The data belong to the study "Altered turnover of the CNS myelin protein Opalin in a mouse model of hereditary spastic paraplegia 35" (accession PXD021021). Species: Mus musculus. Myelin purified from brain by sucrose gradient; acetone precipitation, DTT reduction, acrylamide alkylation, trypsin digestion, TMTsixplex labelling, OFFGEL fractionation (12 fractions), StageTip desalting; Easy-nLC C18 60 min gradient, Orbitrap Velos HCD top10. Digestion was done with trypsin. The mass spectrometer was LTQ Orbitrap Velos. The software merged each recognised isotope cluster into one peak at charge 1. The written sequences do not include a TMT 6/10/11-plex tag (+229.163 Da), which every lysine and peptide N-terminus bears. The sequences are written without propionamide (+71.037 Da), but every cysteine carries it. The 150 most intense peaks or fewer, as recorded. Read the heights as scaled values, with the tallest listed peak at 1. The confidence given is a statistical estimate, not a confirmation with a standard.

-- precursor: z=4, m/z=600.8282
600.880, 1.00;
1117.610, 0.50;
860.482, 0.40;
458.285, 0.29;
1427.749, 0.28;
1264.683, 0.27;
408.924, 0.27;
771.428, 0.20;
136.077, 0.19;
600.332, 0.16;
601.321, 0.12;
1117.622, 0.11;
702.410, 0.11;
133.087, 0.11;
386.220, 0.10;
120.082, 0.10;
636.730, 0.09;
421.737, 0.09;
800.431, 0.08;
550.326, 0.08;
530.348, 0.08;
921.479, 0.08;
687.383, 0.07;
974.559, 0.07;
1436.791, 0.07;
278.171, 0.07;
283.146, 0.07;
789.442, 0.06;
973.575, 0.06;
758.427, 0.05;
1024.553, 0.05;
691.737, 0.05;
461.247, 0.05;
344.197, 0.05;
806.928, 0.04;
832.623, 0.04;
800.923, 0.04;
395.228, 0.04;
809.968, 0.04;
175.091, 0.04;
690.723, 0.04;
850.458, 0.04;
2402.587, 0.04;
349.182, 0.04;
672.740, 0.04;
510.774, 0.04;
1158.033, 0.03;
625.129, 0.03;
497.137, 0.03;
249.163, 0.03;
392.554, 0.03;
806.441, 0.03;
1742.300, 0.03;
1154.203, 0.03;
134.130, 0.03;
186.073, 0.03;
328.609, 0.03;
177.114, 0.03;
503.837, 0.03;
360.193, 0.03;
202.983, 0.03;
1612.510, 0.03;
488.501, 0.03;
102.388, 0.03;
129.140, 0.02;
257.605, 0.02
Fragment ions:
m/z 1117.61: y7
m/z 860.48: b6
m/z 458.29: b2
m/z 1427.75: y9
m/z 1264.68: y8
m/z 771.43: b5-18
m/z 136.08: Imm-Y
m/z 702.41: b4
m/z 120.08: Imm-F
m/z 550.33: y2
m/z 921.48: y5
m/z 687.38: y3
m/z 789.44: b5
m/z 973.58: b7
m/z 758.43: y4
m/z 461.25: y5^2+
m/z 344.20: y3^2+
m/z 806.44: y11^2+
m/z 360.19: int(PVY)
m/z 129.14: reporter
Best hit: DIPFSAIYFPVYAHCK
Conf.: 0.99
Mods: only the fixed ones
Error: +3.5 ppm
Bonds covered: 11 of 15
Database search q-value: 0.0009
Protein match: Electrogenic aspartate/glutamate antiporter SLC25A12, mitochondrial (Slc25a12, Q8BH59)
Position in protein: 491-506
Stretches of unproven order: D1-I2, P3-F4, P10-V11, C15-K16